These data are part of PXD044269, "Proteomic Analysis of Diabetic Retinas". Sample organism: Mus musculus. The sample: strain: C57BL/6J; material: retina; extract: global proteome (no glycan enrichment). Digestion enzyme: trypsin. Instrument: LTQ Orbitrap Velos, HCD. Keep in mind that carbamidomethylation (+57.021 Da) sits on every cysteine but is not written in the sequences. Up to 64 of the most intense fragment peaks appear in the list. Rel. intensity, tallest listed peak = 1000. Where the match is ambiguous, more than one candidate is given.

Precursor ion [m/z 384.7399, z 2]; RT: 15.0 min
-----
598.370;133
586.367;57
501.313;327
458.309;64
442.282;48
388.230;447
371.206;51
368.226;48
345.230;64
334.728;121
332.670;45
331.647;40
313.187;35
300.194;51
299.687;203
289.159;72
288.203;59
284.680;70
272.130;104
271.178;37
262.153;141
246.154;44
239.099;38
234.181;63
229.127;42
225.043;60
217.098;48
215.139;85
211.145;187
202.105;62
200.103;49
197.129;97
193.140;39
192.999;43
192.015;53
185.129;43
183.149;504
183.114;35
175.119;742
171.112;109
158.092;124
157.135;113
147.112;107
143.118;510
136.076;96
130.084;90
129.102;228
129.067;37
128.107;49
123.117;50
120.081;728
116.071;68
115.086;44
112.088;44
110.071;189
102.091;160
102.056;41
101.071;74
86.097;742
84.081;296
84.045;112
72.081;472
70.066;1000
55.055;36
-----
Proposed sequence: AVPLVNR - fairly high
PTMs: none; Elemental formula: C34H61N11O9; Precursor mass error: -0.2 ppm; Share of listed intensity explained: 58%; Bonds covered: 5 of 6; Precursor neutral mass: 767.465 Da
Annotation: [(70.066, "immonium P"), (72.081, "immonium V"), (86.097, "immonium L/I"), (112.088, "immonium R-NH3"), (143.118, "a2+"), (158.092, "y1-NH3+"), (171.112, "b2+"), (175.119, "y1+"), (183.149, "int. PL-CO"), (197.129, "int. VP"), (211.145, "int. PL"), (289.159, "y2+"), (299.687, "y5++"), (371.206, "y3-NH3+"), (388.230, "y3+"), (501.313, "y4+"), (598.370, "y5+")]